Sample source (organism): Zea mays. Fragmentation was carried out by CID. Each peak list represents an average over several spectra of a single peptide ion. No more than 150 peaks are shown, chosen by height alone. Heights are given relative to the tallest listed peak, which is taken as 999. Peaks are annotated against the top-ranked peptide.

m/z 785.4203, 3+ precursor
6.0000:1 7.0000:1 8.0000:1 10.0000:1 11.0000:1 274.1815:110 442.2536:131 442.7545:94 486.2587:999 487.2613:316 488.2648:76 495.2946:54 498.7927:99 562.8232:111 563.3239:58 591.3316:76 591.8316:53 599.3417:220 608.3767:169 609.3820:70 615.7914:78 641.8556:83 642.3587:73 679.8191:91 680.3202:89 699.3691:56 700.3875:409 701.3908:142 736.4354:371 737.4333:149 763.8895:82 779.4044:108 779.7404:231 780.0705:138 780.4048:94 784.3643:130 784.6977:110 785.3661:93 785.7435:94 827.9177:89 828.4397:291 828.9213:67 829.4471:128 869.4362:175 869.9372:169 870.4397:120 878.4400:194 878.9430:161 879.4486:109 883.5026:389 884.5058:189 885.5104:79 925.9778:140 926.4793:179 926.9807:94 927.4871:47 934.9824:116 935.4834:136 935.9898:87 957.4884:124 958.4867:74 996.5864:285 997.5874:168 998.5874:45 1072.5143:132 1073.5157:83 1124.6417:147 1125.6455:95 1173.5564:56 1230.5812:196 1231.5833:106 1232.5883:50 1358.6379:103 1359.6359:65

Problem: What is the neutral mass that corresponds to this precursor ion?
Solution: 2353.239 Da, i.e. (m/z − 1.00728) × 3.

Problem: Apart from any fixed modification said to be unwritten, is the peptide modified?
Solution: No modification to report.

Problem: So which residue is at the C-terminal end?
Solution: The residue is arginine (R).

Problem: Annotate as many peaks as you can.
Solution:
274.1815 y2 +VR
486.2587 y4 +PD
599.3417 y5 +I
700.3875 y6 +T
828.4397 y7 +Q
957.4884 y8 +E
1072.5143 y9 +D
1173.5564 y10 +T
1230.5812 y11 +G
615.7914 y11^2+
1358.6379 y12 +Q
679.8191 y12^2+
495.2946 b5
608.3767 b6 +I
736.4354 b7 +Q
883.5026 b8 +F
442.2536 b8^2+
996.5864 b9 +I
498.7927 b9^2+
1124.6417 b10 +Q
562.8232 b10^2+
591.3316 b11^2+ +G
641.8556 b12^2+ +T
699.3691 b13^2+ +D
763.8895 b14^2+ +E
827.9177 b15^2+ +Q
878.4400 b16^2+ +T
934.9824 b17^2+ +I
869.4362 b16-H2O^2+
925.9778 b17-H2O^2+
779.4044 p-H2O^3+
442.7545 b8^2+ isotope
487.2613 y4 isotope
488.2648 y4 2nd isotope
563.3239 b10^2+ isotope
591.8316 b11^2+ isotope
609.3820 b6 isotope
642.3587 b12^2+ isotope
680.3202 y12^2+ isotope
701.3908 y6 isotope
737.4333 b7 isotope
779.7404 p-H2O^3+ isotope
780.0705 p-H2O^3+ 2nd isotope
780.4048 p-H2O^3+ 3rd isotope
829.4471 y7 isotope
869.9372 b16-H2O^2+ isotope
870.4397 b16-H2O^2+ 2nd isotope
878.9430 b16^2+ isotope
879.4486 b16^2+ 2nd isotope
884.5058 b8 isotope
885.5104 b8 2nd isotope
926.4793 b17-H2O^2+ isotope
926.9807 b17-H2O^2+ 2nd isotope
927.4871 b17-H2O^2+ 3rd isotope
935.4834 b17^2+ isotope
935.9898 b17^2+ 2nd isotope
958.4867 y8 isotope
997.5874 b9 isotope
998.5874 b9 2nd isotope
1073.5157 y9 isotope
1125.6455 b10 isotope
1231.5833 y11 isotope
1232.5883 y11 2nd isotope
1359.6359 y12 isotope

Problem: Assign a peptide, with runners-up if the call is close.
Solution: AVRPAIQFIQGTDEQTIPDVR
Probability: 99%

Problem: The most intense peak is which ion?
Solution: m/z 486.2587 is y4: the last 4 residues (PDVR), charge 1+.

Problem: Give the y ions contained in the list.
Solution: y2, y4, y5, y6, y7, y8, y9, y10, y11 and y12.